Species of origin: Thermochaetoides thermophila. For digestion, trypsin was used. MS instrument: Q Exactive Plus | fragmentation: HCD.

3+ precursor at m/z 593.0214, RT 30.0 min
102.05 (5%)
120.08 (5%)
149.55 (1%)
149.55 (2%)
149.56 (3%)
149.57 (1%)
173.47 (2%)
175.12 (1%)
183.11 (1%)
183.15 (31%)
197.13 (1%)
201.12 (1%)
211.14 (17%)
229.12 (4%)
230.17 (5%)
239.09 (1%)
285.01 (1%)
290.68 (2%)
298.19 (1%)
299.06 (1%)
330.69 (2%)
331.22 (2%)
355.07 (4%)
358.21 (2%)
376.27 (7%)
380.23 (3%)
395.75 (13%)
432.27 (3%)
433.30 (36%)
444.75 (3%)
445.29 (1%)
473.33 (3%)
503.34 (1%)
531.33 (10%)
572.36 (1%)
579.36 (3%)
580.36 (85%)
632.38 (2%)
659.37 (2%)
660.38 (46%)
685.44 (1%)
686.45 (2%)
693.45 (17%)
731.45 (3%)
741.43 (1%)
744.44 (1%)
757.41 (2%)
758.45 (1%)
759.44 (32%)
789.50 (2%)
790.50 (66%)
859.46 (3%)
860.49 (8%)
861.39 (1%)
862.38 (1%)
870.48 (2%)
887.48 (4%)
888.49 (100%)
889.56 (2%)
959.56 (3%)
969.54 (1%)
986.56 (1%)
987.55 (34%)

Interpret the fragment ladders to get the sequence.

Taking the precursor at m/z 593.0214 with its charge of 3+, we get a neutral mass of 1776.042 Da.

y-ion series, C-terminus onward, starting at 19.018 (water plus a proton):
y1 376.27: +357.25 = K(+229.16)
y2 433.30: +57.03 = G
y3 580.36: +147.06 = F
y4 693.45: +113.09 = L/I
y5 790.50: +97.05 = P
y6 889.56: +99.06 = V
MH+ exceeds the last y ion by 887.49, corresponding to an open gap

From the N-terminus, the b series, with one proton (1.007) as its origin:
b1 331.22: +330.21 = T with the terminal +229.16
b2 432.27: +101.05 = T
b3 531.33: +99.06 = V
b4 660.38: +129.05 = E
b5 759.44: +99.06 = V
b6 888.49: +129.05 = E
b7 987.55: +99.06 = V

The matched peptide reads (tmt)-TTVEVEVPIFGK(tmt) and has a calculated mass of 1776.044 Da. The ladders do not distinguish L from I.

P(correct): 0.99
Fragment ions:
y_1: 376.27
y_2: 433.30
y_3: 580.36
y_3^2: 290.68
y_4: 693.45
y_5: 790.50
y_5^2: 395.75
y_6: 889.56
y_6^2: 445.29
b_1: 331.22
b_2: 432.27
b_3: 531.33
b_4: 660.38
b_5: 759.44
b_6: 888.49
b_7: 987.55
b_5-18: 741.43
b_6-18: 870.48
b_7-18: 969.54
a_3: 503.34
a_4: 632.38
a_5: 731.45
a_6: 860.49
a_7: 959.56
int. TV-18: 183.11
int. PI-28: 183.15
int. VP: 197.13
int. TV: 201.12
int. PI: 211.14
int. VE: 229.12
int. PIF: 358.21
imm E: 102.05
imm F: 120.08
tag ion: 230.17